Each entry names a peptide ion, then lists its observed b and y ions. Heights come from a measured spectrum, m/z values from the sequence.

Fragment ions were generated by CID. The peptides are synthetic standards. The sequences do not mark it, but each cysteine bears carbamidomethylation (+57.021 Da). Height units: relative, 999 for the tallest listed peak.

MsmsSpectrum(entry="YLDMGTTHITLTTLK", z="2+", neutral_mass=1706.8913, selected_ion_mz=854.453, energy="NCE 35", productMz=[260.197, 277.155, 361.245, 392.182, 395.258, 462.292, 463.787, 514.311, 523.222, 564.835, 567.268, 575.376, 580.244, 593.346, 623.810, 658.866, 674.334, 676.424, 681.291, 716.379, 724.858, 772.921, 781.400, 782.339, 789.508, 919.398, 926.567, 1027.615, 1032.482, 1128.662, 1133.530, 1185.684, 1246.614, 1316.724, 1347.661, 1431.751, 1448.709, 1544.835, 1561.793], intensity=[20, 40, 80, 270, 20, 160, 30, 50, 20, 20, 10, 110, 40, 120, 30, 879, 20, 460, 40, 999, 30, 230, 20, 70, 300, 190, 490, 420, 290, 260, 130, 619, 180, 160, 90, 250, 40, 30, 110], assignment=["y2", "b2", "y3", "b3", "y7++", "y4", "y8++", "y9++", "b4", "y10++", "b10++", "y5", "b5", "y11++", "b11++", "y12++", "b12++", "y6", "b6", "y13++", "b13++", "y14++", "b14++", "b7", "y7", "b8", "y8", "y9", "b9", "y10", "b10", "y11", "b11", "y12", "b12", "y13", "b13", "y14", "b14"])

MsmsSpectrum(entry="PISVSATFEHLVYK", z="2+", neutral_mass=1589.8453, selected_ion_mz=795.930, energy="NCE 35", productMz=[298.176, 310.176, 397.245, 409.245, 468.253, 484.277, 518.777, 522.329, 535.269, 554.295, 555.314, 591.811, 597.811, 641.346, 647.346, 656.361, 659.388, 690.862, 722.877, 747.404, 788.430, 803.430, 932.472, 935.499, 1036.546, 1069.531, 1107.583, 1182.615, 1194.615, 1281.684, 1293.684, 1380.716, 1444.747], intensity=[90, 170, 50, 80, 20, 40, 50, 100, 70, 60, 40, 90, 100, 50, 30, 40, 210, 999, 70, 80, 140, 10, 40, 280, 470, 90, 320, 170, 739, 410, 160, 360, 120], assignment=["b3", "y2", "b4", "y3", "y7++", "b5", "y8++", "y4", "b10++", "y9++", "b6", "b11++", "y10++", "b12++", "y11++", "b7", "y5", "y12++", "b13++", "y13++", "y6", "b8", "b9", "y7", "y8", "b10", "y9", "b11", "y10", "b12", "y11", "y12", "b13"])

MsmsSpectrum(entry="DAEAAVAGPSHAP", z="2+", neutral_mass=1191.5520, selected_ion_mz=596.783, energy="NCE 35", productMz=[187.108, 316.114, 324.167, 387.151, 411.199, 439.230, 458.188, 503.751, 508.251, 539.270, 557.257, 565.273, 628.294, 636.310, 685.315, 735.378, 806.416, 869.400, 877.453, 1006.495, 1077.532], intensity=[20, 30, 60, 50, 10, 10, 230, 90, 539, 340, 440, 999, 739, 519, 490, 240, 80, 80, 50, 60, 210], assignment=["y2", "b3", "y3", "b4", "y4", "y10++", "b5", "y11++", "y5", "y12++", "b6", "y6", "b7", "y7", "b8", "y8", "y9", "b10", "y10", "y11", "y12"])